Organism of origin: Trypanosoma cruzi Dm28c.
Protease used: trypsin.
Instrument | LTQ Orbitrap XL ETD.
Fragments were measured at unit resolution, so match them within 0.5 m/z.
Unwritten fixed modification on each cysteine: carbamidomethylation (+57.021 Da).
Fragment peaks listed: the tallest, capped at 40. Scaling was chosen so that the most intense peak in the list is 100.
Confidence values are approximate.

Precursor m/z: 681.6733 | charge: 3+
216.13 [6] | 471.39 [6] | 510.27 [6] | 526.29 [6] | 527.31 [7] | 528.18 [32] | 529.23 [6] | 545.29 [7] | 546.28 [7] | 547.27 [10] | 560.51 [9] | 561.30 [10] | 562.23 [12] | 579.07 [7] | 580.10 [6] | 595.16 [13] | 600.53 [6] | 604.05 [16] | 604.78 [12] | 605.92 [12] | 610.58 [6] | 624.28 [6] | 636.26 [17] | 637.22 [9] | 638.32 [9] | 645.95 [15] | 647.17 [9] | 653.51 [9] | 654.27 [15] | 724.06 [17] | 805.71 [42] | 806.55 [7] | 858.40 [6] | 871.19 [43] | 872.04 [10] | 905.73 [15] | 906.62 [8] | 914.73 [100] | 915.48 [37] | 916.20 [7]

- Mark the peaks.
  653.51 (y7), 561.30 (y11(2+)), 724.06 (y14(2+)), 805.71 (y15(2+)), 871.19 (y16(2+)), 914.73 (y17(2+)), 216.13 (b2), 636.26 (y7-17), 638.32 (b11-18(2+)), 637.22 (y7-17 13C)

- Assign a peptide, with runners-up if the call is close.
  {"SQSMYNPDLTRPLPGGGPR": "very strong, 99%"}

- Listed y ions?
  y7, y11, y14, y15, y16 and y17.

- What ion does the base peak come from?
  That peak, m/z 914.73, is y17(2+): the last 17 residues (SMYNPDLTRPLPGGGPR), charge 2+.

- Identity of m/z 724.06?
  Peak m/z 724.06 -> y14(2+): the last 14 residues (NPDLTRPLPGGGPR), charge 2+.

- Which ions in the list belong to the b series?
  b2.